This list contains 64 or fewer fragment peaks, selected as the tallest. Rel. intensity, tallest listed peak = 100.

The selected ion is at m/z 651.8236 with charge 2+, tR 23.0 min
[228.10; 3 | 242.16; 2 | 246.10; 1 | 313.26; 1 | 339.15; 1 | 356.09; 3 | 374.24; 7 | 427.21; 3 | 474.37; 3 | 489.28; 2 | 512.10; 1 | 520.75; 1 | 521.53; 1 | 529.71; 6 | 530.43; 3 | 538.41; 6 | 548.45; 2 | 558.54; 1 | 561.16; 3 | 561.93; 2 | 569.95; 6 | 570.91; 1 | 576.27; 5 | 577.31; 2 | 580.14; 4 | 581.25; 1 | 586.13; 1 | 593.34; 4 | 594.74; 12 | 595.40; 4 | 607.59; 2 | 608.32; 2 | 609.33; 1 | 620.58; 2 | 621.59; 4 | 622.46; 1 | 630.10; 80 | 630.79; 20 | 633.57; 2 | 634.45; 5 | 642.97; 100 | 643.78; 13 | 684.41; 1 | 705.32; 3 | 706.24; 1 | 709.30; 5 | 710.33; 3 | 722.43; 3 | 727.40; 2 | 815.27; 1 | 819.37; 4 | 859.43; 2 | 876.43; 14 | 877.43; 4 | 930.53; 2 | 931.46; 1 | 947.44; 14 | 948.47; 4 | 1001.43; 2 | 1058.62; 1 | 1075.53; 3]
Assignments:
y3+ 374.24
y4+ 489.28
y5+ 576.27
y6+ 705.32
y7+ 819.37
y8+ 876.43
y9+ 947.44
y9++ 474.37
y10+ 1075.53
y10++ 538.41
y11++ 594.74
b2+ 228.10
b3+ 356.09
b4+ 427.21
y8-NH3+ 859.43
b7-H2O+ 709.30
p-H2O++ 642.97
y5+ M+1 577.31
y6+ M+1 706.24
y8+ M+1 877.43
y9+ M+1 948.47
Best candidate: (carb)-ALQAGNESDARK [moderate]
Precursor neutral mass: 1301.633 Da

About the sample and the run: Taxonomy: Bacillus subtilis subsp. subtilis str. 168. Experimental condition: strain: 168 trp+; material: cells; extract: Lys-C digest; method: LTQ Orbitrap Elite, CID. Fragmentation was done with CID. MS2 resolution: low (0.5 m/z tolerance).